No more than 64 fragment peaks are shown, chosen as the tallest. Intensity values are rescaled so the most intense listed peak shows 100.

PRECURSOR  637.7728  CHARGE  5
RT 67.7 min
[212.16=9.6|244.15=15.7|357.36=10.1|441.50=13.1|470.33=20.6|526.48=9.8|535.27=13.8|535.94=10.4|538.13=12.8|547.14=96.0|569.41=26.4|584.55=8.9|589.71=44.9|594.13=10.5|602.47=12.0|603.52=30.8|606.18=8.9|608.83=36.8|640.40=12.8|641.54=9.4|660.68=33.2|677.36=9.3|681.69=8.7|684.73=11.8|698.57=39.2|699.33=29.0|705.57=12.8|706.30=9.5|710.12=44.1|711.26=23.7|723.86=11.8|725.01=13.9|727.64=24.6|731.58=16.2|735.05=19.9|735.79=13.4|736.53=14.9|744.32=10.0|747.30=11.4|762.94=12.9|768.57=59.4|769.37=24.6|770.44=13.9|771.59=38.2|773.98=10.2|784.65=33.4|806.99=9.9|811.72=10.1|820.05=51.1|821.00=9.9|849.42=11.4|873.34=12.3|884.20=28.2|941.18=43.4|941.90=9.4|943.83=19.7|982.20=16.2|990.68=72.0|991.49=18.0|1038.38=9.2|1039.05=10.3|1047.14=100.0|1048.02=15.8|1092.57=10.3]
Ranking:
1. NDEELNKLLGKVTIAQGGVLPNIQAVLLPK [99%]
Modifications: none
Elemental formula: C143H246N38O43
Theoretical neutral mass: 3183.8231 Da
Precursor mass error: +1.4 ppm
Backbone bonds with an ion: 16 of 29
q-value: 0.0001
Observed mass: 3183.828 Da
What each peak is:
b2-H2O 212.16
y2 244.15
y3 357.36
y8(2+) 441.50
y4 470.33
b9(2+) 535.27
b15(3+) or y10(2+) 547.14
y5 569.41
b16(3+) 589.71
y11(2+) 603.52
b17(3+) 608.83
y6 640.40
b19(3+) 660.68
b12(2+) 677.36
b20(3+) 698.57
y21(3+) 706.30
y14(2+) 710.12
y7 768.57
y7 isotope 769.37
y15(2+) 773.98
b14(2+) 784.65
b15(2+) 820.05
b24(3+) 849.42
b16(2+) 884.20
b18(2+) 941.18
b27(3+) 943.83
b19(2+) 990.68
b20(2+) 1047.14
y10 1092.57

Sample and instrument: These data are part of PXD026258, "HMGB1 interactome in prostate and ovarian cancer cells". The sample under study is from Homo sapiens. Digestion: trypsin. How were the spectra acquired? On LTQ Orbitrap Velos, using CID. Fragment masses are of low resolution, good to about 0.5 m/z.